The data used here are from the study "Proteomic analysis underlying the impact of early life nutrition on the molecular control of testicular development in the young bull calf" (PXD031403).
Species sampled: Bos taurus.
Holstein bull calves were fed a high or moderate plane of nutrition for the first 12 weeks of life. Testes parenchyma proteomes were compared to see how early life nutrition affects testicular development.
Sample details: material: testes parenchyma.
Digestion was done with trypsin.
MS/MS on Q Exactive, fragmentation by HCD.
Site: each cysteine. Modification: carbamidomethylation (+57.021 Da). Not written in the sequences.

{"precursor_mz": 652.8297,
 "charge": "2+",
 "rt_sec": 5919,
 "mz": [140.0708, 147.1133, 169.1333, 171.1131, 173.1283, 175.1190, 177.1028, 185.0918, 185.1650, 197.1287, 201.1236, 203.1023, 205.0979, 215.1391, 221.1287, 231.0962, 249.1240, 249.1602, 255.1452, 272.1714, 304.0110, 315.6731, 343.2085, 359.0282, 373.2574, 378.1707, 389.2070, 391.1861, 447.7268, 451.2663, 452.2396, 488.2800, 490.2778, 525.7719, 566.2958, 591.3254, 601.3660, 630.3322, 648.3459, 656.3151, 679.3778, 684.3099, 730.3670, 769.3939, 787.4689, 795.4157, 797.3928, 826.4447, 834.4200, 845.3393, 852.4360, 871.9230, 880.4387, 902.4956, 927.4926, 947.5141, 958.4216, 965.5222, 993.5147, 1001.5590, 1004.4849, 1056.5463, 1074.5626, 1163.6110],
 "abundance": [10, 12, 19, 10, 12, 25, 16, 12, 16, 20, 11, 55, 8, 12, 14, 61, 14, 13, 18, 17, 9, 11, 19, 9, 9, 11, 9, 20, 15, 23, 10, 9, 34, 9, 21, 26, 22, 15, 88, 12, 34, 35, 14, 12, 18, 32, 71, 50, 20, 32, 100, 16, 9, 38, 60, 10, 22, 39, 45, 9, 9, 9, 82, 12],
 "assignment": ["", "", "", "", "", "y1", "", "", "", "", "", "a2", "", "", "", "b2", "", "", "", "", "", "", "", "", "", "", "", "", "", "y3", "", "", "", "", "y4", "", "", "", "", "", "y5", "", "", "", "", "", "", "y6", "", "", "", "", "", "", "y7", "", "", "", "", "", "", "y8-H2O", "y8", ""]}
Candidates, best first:
- TEFTFLDYIR (confidence 99%)
Theoretical neutral mass: 1303.6449 Da
Observed mass: 1303.645 Da
Order not fixed by the main ion series: T1-E2, Y8-I9
Likely co-fragmented peptide: LNDGHFIPVLGFGTFAPR [z=3] - y2 = 272.1714; y3 = 343.2085; y4 = 490.2778; y5 = 591.3254; y6 = 648.3459; b6 = 684.3099; y7 = 795.4157; b7 = 797.3928; y8 = 852.4360; y9 = 965.5222; b9 = 993.5147